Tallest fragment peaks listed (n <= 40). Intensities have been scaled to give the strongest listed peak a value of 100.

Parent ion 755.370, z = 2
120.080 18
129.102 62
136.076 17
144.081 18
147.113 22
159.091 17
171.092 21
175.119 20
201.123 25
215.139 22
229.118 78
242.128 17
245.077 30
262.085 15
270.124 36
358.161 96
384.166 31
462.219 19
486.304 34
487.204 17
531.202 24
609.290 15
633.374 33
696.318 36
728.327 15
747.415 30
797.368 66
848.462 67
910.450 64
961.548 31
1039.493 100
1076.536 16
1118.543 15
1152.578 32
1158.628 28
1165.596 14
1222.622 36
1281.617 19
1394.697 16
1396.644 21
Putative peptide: IDEIEITSFDAEK
Probability: 0.99
Not ruled out: none in contention
Mods: none
Formula: C66H104N14O26
Explained intensity: 57%
Backbone bonds with an ion: 10 of 12
Protein: tRNA pseudouridine synthase B (truB, A0A2A6EFG1)
Protein positions: 155-167
Organism: Prevotella intermedia
Stretches of unproven order: D10-E12
Peak assignments:
ion	m/z
y1	147.113
y4	462.219
y5	609.290
y6	696.318
y7	797.368
y8	910.450
y9	1039.493
y10	1152.578
y11	1281.617
y12	1396.644
b2	229.118
b3	358.161
y1-H2O	129.102
a2	201.123
int. IT	215.139
int. DE	245.077
int. DEIE	487.204
Imm-F	120.080

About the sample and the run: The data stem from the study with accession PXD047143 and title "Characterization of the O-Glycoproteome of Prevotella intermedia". organism=Prevotella intermedia ATCC 25611 = DSM 20706. The sample: strain: ATCC 25611. The peptides result from digestion with trypsin. Instrument for these spectra: Orbitrap Fusion Lumos.